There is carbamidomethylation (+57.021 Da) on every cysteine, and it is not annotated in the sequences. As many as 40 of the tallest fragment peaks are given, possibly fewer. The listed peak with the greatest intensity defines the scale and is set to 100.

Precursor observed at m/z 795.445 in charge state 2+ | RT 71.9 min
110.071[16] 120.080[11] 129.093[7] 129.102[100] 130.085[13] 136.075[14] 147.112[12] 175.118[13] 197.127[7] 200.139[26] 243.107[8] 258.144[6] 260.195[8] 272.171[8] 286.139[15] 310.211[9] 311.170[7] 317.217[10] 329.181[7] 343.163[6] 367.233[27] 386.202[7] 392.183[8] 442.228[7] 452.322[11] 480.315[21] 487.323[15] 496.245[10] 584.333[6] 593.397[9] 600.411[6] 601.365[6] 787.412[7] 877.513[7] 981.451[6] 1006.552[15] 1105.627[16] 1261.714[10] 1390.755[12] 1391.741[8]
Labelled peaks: 147.112 y1, 260.195 y2, 487.323 y4, 601.365 y5, 877.513 y7, 1006.552 y8, 1105.627 y9, 1261.714 y11, 1390.755 y12, 200.139 b2, 329.181 b3, 386.202 b4, 584.333 b6, 129.102 y1-H2O, 130.085 y1-NH3, 311.170 b3-H2O, 286.139 int(EGV), 392.183 int(VEY), 136.075 imm Y
Likeliest peptide: AKEGVVEYLNQVLK [secure, 99%]
Mods: none; Chemical formula: C72H120N18O22; Matched intensity: 59%; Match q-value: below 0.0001; Taxon: Nitrospira moscoviensis

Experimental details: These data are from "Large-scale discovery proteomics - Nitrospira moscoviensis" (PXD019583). The biological source of the sample is Nitrospira moscoviensis. Sample conditions: run type: fraction series; strain: M-1; genome: NZ_CP011801.1; material: cells; medium: NOB mineral salts medium with nitrite; setting: membrane bioreactor, steady state; extract: soluble protein fraction, high pH reversed-phase fractionated; fraction: high pH fraction 6. Protease: trypsin. Recorded on Q Exactive.